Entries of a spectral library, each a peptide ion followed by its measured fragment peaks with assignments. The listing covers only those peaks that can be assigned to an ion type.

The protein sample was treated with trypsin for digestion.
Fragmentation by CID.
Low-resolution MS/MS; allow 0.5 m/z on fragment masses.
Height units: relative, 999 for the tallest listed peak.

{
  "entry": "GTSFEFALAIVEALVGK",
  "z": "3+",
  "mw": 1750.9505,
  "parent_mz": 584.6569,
  "peaks": {"203.98": [267, "y2"],"303.10": [651, "y3"],"414.53": [139, "y8^2"],"416.08": [597, "y4"],"450.18": [185, "y9^2"],"453.66": [217, "b9-H2O^2"],"462.64": [216, "b9^2"],"487.34": [560, "y5"],"510.31": [257, "b10-H2O^2"],"519.13": [391, "b10^2"],"568.92": [720, "b11^2"],"616.17": [866, "y6"],"668.78": [861, "b13^2"],"715.36": [968, "y7"],"725.41": [999, "b14^2"],"766.34": [366, "b15-H2O^2 or b15-NH3^2"],"774.90": [951, "b15^2"],"797.40": [798, "y15^2"],"828.44": [216, "y8"],"853.22": [328, "b8"],"1037.40": [372, "b10"],"1038.28": [215, "b10 isotope"]}
}
Estimated confidence: firm, 99%